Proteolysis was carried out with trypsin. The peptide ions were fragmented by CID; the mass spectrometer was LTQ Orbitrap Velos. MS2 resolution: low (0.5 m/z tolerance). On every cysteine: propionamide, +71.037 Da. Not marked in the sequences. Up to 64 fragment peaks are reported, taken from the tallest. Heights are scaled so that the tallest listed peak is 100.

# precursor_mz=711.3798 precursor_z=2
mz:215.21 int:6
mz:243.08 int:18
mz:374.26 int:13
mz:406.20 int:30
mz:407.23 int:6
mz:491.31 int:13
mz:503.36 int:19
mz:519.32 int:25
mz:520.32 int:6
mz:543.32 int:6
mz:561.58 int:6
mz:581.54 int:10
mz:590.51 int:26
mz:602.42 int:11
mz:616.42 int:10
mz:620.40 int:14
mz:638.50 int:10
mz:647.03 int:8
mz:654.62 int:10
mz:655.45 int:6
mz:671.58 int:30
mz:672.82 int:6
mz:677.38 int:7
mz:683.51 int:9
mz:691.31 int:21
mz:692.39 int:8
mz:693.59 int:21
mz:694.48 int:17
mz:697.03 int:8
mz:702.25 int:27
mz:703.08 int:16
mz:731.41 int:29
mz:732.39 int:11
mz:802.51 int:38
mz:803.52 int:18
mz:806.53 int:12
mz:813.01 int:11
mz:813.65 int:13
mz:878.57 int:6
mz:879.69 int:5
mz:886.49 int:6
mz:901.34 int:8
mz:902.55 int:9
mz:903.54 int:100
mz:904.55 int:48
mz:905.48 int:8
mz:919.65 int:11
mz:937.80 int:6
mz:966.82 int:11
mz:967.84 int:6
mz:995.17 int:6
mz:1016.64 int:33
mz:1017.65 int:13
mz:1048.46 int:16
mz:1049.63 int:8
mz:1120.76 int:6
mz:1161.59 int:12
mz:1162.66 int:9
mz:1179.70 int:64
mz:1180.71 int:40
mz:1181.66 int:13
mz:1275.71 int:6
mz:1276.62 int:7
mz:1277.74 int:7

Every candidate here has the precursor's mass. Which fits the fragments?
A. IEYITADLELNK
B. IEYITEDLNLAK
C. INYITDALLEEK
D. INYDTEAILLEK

Option A, IEYITADLELNK.

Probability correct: 0.99
Annotation: a2 = 215.21 | b2 = 243.08 | y3 = 374.26 | b3 = 406.20 | b3 M+1 = 407.23 | a4 = 491.31 | y4 = 503.36 | b4 = 519.32 | b4 M+1 = 520.32 | y10^2 = 590.51 | b5-H2O = 602.42 | y5 = 616.42 | b5 = 620.40 | b6 = 691.31 | b6 M+1 = 692.39 | prec-H2O^2 = 702.25 | y6 = 731.41 | y6 M+1 = 732.39 | y7 = 802.51 | y7 M+1 = 803.52 | b7 = 806.53 | y8-NH3 = 886.49 | y8 = 903.54 | y8 M+1 = 904.55 | b8 = 919.65 | y9 = 1016.64 | y9 M+1 = 1017.65 | b9 = 1048.46 | b9 M+1 = 1049.63 | b10 = 1161.59 | y10 = 1179.70 | y10 M+1 = 1180.71 | b11 = 1275.71